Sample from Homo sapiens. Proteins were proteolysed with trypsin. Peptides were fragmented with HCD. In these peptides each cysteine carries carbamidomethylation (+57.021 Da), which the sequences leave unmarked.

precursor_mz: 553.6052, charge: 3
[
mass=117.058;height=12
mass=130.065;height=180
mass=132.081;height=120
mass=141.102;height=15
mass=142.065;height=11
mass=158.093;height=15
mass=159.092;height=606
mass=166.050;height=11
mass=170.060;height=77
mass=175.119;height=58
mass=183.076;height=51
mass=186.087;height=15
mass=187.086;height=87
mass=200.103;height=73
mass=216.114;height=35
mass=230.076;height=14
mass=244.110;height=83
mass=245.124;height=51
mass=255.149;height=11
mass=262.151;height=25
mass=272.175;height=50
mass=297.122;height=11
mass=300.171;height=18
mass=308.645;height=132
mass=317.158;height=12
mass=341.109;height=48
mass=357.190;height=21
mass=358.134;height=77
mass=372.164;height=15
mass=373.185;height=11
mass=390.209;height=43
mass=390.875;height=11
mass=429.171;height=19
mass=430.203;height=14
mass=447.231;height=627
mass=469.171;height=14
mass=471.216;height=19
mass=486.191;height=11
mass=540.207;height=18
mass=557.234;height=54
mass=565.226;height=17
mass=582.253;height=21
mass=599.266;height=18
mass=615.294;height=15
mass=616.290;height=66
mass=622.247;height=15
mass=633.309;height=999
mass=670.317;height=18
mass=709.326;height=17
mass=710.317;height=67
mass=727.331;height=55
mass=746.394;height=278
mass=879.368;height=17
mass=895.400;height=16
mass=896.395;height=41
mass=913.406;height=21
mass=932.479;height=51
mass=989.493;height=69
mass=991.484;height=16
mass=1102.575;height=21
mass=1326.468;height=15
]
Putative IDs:
1. AQNDQLGWLWGQSR, 99%
PTMs: none | Error: -1.4 ppm | Bonds covered: 11 of 13 | Protein: Hyaluronidase-1 (HYAL1, Q12794) | Species: Homo sapiens | Observed mass: 1657.794 Da
Ion assignments: 158.093 is y1-NH3, 159.092 is Imm-W, 175.119 is y1, 183.076 is b2-NH3, 186.087 is GQ internal, 200.103 is b2, 230.076 is ND internal, 245.124 is y2-NH3, 262.151 is y2, 272.175 is WL-CO internal, 297.122 is b3-NH3, 300.171 is WL internal, 308.645 is y5-NH3^2+, 317.158 is y5^2+, 357.190 is LGW internal, 358.134 is QND internal, 372.164 is WGQ internal, 373.185 is y3-NH3, 390.209 is y3, 429.171 is b4, 430.203 is y4-NH3, 447.231 is y4, 471.216 is NDQL internal, 486.191 is QNDQ internal, 540.207 is b5-NH3, 557.234 is b5, 615.294 is y5-H2O, 616.290 is y5-NH3, 633.309 is y5, 670.317 is b6, 709.326 is b7-H2O, 710.317 is b7-NH3, 727.331 is b7, 746.394 is y6, 895.400 is b8-H2O, 896.395 is b8-NH3, 913.406 is b8, 932.479 is y7, 989.493 is y8, 1102.575 is y9